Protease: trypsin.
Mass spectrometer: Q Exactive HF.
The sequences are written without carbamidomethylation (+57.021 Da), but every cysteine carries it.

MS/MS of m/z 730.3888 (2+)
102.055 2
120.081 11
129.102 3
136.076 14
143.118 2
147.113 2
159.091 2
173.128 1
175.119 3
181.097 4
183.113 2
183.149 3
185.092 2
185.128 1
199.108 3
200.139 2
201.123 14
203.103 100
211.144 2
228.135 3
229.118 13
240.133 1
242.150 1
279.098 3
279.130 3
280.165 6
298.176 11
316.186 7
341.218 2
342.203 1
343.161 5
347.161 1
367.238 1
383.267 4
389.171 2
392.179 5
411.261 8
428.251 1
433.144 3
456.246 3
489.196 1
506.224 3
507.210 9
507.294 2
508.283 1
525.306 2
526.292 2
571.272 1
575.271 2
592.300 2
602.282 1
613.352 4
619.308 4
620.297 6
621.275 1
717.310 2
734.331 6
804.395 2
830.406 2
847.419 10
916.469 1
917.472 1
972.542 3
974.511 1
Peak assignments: 203.103 y2, 316.186 y3, 613.352 y6, 229.118 b2, 392.179 b3, 507.210 b4, 620.297 b5, 734.331 b6, 847.419 b7, 185.092 y2-H2O, 298.176 y3-H2O, 489.196 b4-H2O, 602.282 b5-H2O, 717.310 b6-NH3, 830.406 b7-NH3, 201.123 a2, 592.300 a5, 181.097 internal-PT-H2O, 183.149 internal-IP-CO, 199.108 internal-PT, 200.139 internal-IN-CO, 211.144 internal-IP, 228.135 internal-IN, 279.098 internal-YD, 341.218 internal-INI, 343.161 internal-DIN, 411.261 internal-IPTV, 456.246 internal-DINI, 506.224 internal-YDIN, 136.076 immonium Y
Call: DLYDINIPTVLPS
Reliability: 0.99
Mods: none
Elemental formula: C67H106N14O22
Monoisotopic mass: 1458.7606 Da
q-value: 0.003
Precursor neutral mass: 1458.763 Da
Cleavage: one end was not made by the enzyme
Residues whose order the peaks leave open: D1-L2, P8-V10, P12-S13